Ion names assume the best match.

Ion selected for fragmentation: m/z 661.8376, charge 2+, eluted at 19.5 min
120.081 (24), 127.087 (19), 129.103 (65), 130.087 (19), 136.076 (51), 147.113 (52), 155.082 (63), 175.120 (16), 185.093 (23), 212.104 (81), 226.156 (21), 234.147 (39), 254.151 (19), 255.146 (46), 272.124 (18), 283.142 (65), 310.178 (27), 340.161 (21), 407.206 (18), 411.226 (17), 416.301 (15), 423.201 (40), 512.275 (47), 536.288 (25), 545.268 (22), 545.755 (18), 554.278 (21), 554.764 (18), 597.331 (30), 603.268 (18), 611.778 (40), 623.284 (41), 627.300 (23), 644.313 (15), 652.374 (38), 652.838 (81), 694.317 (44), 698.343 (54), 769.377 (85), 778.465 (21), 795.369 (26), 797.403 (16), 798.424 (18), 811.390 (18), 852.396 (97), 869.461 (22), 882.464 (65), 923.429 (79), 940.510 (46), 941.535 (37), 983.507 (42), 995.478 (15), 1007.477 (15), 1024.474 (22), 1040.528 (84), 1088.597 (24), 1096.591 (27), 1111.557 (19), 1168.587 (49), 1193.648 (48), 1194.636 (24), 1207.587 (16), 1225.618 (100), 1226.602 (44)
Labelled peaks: 147.113 -> y1, 310.178 -> y2, 411.226 -> y3, 512.275 -> y4, 627.300 -> y5, 698.343 -> y6, 769.377 -> y7, 882.464 -> y8, 983.507 -> y9, 1040.528 -> y10, 1111.557 -> y11, 1168.587 -> y12, 1225.618 -> y13, 155.082 -> b2, 212.104 -> b3, 283.142 -> b4, 340.161 -> b5, 811.390 -> b10, 129.103 -> y1-18, 130.087 -> y1-17, 1207.587 -> y13-18, 423.201 -> b6-18, 536.288 -> b7-18, 995.478 -> b12-18, 127.087 -> a2, 255.146 -> a4, 652.838 -> prec-18(2+), 136.076 -> immonium Y
Best hit: PGGAGTLAADTTYK
P(correct): 99%
Mods: none; Chemical formula: C57H91N15O21; Calculated monoisotopic mass: 1321.6514 Da; Precursor mass error: +7.0 ppm; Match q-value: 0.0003; Protein: DUF1795 domain-containing protein (C3Y92_06290, A0A4P6HZL8); Termini: one end was not made by the enzyme; Stretches of unproven order: none

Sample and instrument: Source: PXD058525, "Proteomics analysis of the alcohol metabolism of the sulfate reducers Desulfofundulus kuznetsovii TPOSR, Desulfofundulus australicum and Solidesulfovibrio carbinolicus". The sample: material: cells; genotype: wild type; treatment: electron donor: methanol; dose: 20 mM; medium: sulfate basal medium with cobalt and vitamin B12; time: mid-exponential phase. Cleaved with trypsin. Recorded with HCD fragmentation (instrument: Orbitrap Exploris 480).